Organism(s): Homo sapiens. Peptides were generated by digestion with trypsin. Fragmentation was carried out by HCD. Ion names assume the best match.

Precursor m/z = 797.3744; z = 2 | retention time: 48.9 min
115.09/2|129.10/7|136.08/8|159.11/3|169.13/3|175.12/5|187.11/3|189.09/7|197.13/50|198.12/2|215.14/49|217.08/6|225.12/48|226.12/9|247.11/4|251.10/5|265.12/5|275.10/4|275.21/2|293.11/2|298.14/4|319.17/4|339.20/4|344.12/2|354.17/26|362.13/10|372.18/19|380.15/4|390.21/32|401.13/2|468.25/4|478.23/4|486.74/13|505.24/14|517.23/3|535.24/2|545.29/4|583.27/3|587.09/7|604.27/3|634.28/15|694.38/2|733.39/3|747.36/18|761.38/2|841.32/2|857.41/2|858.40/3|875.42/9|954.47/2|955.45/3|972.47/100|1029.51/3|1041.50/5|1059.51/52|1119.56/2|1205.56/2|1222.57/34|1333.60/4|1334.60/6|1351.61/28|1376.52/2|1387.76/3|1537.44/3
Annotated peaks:
- 175.12: y1
- 319.17: y3
- 390.21: y4
- 505.24: y5
- 634.28: y6
- 747.36: y7
- 875.42: y8
- 972.47: y9
- 486.74: y9^2+
- 1059.51: y10
- 1222.57: y11
- 1351.61: y12
- 372.18: b3
- 535.24: b4
- 857.41: y8-H2O
- 858.40: y8-NH3
- 954.47: y9-H2O
- 955.45: y9-NH3
- 478.23: y9-NH3^2+
- 1041.50: y10-H2O
- 1333.60: y12-H2O
- 225.12: b2-H2O
- 354.17: b3-H2O
- 517.23: b4-H2O
- 604.27: b5-H2O
- 215.14: a2
- 198.12: internal PQ-CO
- 226.12: internal PQ
- 251.10: internal YS
- 265.12: internal EY-CO
- 275.10: internal EY-H2O
- 293.11: internal EY
- 339.20: internal PQL
- 362.13: internal EYS-H2O
- 380.15: internal EYS
- 468.25: internal PQLE
- 583.27: internal PQLED
- 136.08: imm(Y)
- 1334.60: y12-H2O isotope
Possible sequences:
1. [Acetyl]-SIEYSPQLEDAGSR 0.99
Modifications: acetylation on the N-terminus
Chemical formula: C67H104N18O27
Calculated mass: 1592.7318 Da
Matched intensity: 81%
Bond coverage: 11 of 13
From protein: Basement membrane-specific heparan sulfate proteoglycan core protein (HSPG2, P98160)
Position in protein: 93-106
Species: Homo sapiens